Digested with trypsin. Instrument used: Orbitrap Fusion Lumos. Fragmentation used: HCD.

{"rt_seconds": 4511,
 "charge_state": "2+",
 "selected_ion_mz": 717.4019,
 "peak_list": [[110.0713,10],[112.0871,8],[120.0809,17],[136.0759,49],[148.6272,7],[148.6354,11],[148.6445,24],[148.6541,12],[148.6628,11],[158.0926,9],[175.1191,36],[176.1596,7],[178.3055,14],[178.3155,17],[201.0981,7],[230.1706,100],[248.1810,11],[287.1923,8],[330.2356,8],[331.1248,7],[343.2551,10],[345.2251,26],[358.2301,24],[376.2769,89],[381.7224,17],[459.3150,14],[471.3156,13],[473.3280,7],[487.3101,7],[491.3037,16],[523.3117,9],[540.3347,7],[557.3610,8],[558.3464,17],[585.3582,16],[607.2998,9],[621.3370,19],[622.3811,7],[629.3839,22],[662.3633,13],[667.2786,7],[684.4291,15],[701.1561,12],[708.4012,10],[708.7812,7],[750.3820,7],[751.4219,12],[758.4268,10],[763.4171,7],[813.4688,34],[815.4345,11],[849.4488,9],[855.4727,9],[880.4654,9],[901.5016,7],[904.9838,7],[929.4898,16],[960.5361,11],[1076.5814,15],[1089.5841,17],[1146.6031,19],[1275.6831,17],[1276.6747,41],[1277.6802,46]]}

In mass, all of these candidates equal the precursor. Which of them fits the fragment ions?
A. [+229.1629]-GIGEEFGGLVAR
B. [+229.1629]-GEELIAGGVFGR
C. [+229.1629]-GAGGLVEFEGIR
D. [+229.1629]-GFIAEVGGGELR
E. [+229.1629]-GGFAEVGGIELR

C

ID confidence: firm
Labelled peaks: y1 (175.1191) | y3 (345.2251) | y5 (621.3370) | y6 (750.3820) | y7 (849.4488) | y10 (1076.5814) | b1 (287.1923) | b2 (358.2301) | b5 (585.3582) | b6 (684.4291) | b7 (813.4688) | b8 (960.5361) | b9 (1089.5841) | b10 (1146.6031) | y1-17 (158.0926) | a2 (330.2356) | a5 (557.3610) | precursor-18^2 (708.4012) | immonium R-17 (112.0871) | immonium F (120.0809) | whole tag (230.1706)